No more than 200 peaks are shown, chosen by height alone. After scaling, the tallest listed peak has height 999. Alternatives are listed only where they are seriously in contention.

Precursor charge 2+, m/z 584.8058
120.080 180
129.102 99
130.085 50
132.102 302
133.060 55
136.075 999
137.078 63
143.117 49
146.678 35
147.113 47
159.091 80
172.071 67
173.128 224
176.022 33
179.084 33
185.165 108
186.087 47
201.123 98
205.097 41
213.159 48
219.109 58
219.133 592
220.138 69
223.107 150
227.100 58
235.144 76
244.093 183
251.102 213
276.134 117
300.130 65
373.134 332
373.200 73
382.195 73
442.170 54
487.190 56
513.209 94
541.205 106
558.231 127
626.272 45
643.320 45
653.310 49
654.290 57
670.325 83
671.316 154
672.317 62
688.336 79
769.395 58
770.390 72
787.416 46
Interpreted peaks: F immonium at 120.080, y1 at 132.102, Y immonium at 136.075, Y immonium+i at 137.078, b2 at 172.071, internal LV-CO at 185.165, internal GQ at 186.087, y2-H2O at 201.123, internal GF at 205.097, internal LV at 213.159, y2 at 219.133, y2+i at 220.138, internal YS-CO at 223.107, internal YS at 251.102, internal GFA at 276.134, b3 at 300.130, y3 at 382.195, b5-NH3 at 487.190, b6-NH3 at 558.231, b7-H2O at 670.325, b7-NH3 at 671.316, b7-NH3+i at 672.317, b7 at 688.336, b8-H2O at 769.395, b8-NH3 at 770.390, b8 at 787.416
Candidate peptides:
1) NGQGFALVYSI [high]
Modifications: none
Mass error: +4.0 ppm
Matched intensity: 67%
Bond coverage: 6 of 10
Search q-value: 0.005

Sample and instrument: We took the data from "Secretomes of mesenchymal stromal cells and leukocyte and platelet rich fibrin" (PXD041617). The biological source of the sample is Homo sapiens. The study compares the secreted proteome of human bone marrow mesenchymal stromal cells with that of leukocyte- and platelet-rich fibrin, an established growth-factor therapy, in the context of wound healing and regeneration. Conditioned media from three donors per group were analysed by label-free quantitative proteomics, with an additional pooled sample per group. Recorded for this sample: material: L-PRF conditioned medium; extract: conditioned medium, 3 kDa ultrafiltration. Proteins were digested with trypsin. The fragmentation method was HCD, and the measurements were made on LTQ Orbitrap Elite.